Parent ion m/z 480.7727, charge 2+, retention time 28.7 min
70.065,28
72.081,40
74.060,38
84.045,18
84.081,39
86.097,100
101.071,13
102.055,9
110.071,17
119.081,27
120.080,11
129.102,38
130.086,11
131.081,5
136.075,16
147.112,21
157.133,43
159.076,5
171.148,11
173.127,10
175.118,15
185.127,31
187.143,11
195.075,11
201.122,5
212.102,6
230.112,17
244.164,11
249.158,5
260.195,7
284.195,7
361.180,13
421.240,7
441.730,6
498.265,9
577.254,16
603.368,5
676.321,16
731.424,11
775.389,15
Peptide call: TQQETLLK - 98%
PTMs: none; Chemical formula: C41H73N11O15; Share of listed intensity explained: 47%; Cleavages seen: 4 of 7; Protein: 26S proteasome non-ATPase regulatory subunit 2 (PSMD2, A0A671XJV0); Precursor neutral mass: 959.531 Da; Order not fixed by the main ion series: T1-Q2, E4-L6
Fragment annotation: a1 (74.06); Imm-E-H2O (84.05); Imm-K-NH3 (84.08); Imm-L/I (86.10); Imm-Q (101.07); Imm-E (102.06); y1-H2O (129.10); y1-NH3 (130.09); y1 (147.11); b2-H2O (212.10); b2 (230.11); y2 (260.20); y7-H2O 2+ (421.24); y5 (603.37); y6 (731.42)

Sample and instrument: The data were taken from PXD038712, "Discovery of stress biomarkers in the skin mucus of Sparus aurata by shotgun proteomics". The sample analysed here came from Sparus aurata. Recorded for this sample: material: skin mucus; treatment: hypoxia. The protease used was trypsin. Tandem mass spectra were obtained on Q Exactive.